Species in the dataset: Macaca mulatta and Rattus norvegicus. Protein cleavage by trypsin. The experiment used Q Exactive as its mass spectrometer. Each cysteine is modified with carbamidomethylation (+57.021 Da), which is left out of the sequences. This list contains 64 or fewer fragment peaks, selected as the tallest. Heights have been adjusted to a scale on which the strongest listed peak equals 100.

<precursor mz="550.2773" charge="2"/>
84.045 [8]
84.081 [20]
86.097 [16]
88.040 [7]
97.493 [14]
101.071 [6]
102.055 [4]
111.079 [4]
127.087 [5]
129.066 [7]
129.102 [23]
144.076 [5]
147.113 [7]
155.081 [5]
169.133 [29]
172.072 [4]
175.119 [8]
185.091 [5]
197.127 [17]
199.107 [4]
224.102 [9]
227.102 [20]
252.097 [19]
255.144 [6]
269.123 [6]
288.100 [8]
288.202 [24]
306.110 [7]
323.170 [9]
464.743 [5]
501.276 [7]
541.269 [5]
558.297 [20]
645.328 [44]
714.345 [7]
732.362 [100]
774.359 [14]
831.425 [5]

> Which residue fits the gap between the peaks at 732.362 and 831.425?
Observed 99.063, residue mass 99.068, matched to valine (V).

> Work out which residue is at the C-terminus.
R (arginine).

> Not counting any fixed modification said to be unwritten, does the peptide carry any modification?
None to report.

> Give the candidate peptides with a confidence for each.
NGPVSSGTGAPR, 0.99

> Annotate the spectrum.
mz,ion
101.071,internal-GA-28
127.087,internal-GP-28
129.066,internal-GA
144.076,a2
155.081,internal-GP
169.133,internal-PV-28
172.072,b2
175.119,y1
197.127,internal-PV
252.097,b3-17
255.144,y2-17
269.123,b3
323.170,y7^2
464.743,y10^2
501.276,y5
541.269,precursor-18^2
558.297,y6
645.328,y7
714.345,y8-18
732.362,y8
831.425,y9

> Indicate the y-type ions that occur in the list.
y1, y5, y6, y7, y8, y9 and y10.

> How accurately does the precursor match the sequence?
That is an error of -1.6 ppm, since the calculated m/z is 550.2782.

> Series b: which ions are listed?
b2 and b3.

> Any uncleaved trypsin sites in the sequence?
The peptide contains none.